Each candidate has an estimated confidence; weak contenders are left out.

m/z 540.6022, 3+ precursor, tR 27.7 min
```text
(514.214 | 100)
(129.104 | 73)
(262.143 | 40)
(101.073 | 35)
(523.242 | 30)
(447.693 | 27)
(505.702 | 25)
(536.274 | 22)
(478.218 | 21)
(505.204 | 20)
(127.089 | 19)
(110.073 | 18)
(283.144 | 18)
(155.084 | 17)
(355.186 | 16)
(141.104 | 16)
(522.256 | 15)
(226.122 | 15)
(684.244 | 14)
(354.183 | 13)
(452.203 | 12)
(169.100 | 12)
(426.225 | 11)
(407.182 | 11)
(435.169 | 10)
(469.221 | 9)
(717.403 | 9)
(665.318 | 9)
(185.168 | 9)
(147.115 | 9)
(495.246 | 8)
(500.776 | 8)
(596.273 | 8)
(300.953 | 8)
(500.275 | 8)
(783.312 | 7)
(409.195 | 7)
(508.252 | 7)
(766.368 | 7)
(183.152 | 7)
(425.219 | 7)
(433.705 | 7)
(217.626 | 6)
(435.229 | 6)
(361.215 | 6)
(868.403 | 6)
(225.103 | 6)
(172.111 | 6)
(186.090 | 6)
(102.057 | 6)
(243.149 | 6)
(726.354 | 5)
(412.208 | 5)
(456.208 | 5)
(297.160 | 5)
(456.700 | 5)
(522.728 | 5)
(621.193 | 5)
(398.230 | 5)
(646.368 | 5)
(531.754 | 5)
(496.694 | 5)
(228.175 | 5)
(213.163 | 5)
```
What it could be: {"APIFHGSGSTETSNSK": 0.90}
Modified residues: none
Calculated monoisotopic mass: 1618.7587 Da
Share of listed intensity explained: 22%
Bonds covered: 7 of 15
Neutral mass: 1618.785 Da
Specificity: one end was not made by the enzyme
Stretches of unproven order: A1-P2, I3-F4, H5-S9, S13-S15
What each peak is:
147.115 y(1) +K
435.229 y(4) +SNS
536.274 y(5) +T
665.318 y(6) +E
766.368 y(7) +T
596.273 y(12)++
726.354 y(14)++ +IF
169.100 b(2) +AP
129.104 y(1)-H2O
141.104 a(2)
102.057 immonium E
110.073 immonium H

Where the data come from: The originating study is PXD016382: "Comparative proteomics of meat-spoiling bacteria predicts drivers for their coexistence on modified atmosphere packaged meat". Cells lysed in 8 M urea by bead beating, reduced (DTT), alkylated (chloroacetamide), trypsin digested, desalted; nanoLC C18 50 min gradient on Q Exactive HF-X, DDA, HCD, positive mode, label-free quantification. The sample: material: bacterial cells; medium: meat simulation medium; time: exponential growth phase. Proteins were digested with trypsin. Instrument = Q Exactive HF-X; fragmentation = HCD.